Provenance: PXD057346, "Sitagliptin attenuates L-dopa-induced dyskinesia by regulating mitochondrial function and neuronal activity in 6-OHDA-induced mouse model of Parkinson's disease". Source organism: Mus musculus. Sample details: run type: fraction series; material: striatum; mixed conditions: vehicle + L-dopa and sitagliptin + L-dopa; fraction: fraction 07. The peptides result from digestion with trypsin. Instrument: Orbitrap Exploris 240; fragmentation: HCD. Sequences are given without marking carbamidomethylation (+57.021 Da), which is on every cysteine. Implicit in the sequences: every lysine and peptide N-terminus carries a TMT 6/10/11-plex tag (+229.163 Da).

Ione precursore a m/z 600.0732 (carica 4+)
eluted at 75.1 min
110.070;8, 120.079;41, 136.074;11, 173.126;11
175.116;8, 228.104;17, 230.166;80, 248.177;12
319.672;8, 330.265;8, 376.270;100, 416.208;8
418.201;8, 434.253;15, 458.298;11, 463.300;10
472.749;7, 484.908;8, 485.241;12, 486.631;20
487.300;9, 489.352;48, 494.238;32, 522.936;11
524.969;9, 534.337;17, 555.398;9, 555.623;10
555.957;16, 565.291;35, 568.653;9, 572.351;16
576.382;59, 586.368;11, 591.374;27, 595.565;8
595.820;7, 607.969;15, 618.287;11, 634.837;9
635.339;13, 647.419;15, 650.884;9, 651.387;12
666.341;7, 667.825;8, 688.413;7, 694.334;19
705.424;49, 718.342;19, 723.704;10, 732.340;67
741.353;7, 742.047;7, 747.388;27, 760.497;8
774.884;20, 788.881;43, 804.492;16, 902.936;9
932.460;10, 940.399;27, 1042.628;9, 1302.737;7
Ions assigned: {"y1 +K": 376.270, "y2 +L": 489.352, "y3 +S": 576.382, "y4 +E": 705.424, "y5 +V": 804.492, "y9++": 651.387, "y10+++ +R": 486.631, "y11+++ +D": 524.969, "y12+++ +M": 568.653, "b2 +GF": 434.253, "b3 +M": 565.291, "b4 +E": 694.334, "b6 +MD": 940.399, "b8+++ +RR": 418.201, "b10+++ +VE": 494.238, "b13+++ +LVE": 607.969, "b8-NH3++": 618.287, "b9-NH3++": 667.825, "b10-NH3++": 732.340, "b11-NH3++": 788.881, "b13-NH3++": 902.936, "a4": 666.341, "precursor-H2O++++": 595.565, "precursor-NH3++++": 595.820, "imm(F)": 120.079, "cleaved tag": 230.166}
Leading candidate: GFMEMDRRVELVESLK
Certainty: high, 99%
Chemical formula: C99[13C]8H179N25[15N]2O30S2
Calculated mass: 2396.2962 Da
Error: -13.5 ppm
Bond coverage: 13 of 15
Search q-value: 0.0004
Source protein: Lipid droplet-regulating VLDL assembly factor AUP1 (Aup1, P70295)
Protein positions: 128-143
Taxon: Mus musculus
Measured neutral mass: 2396.264 Da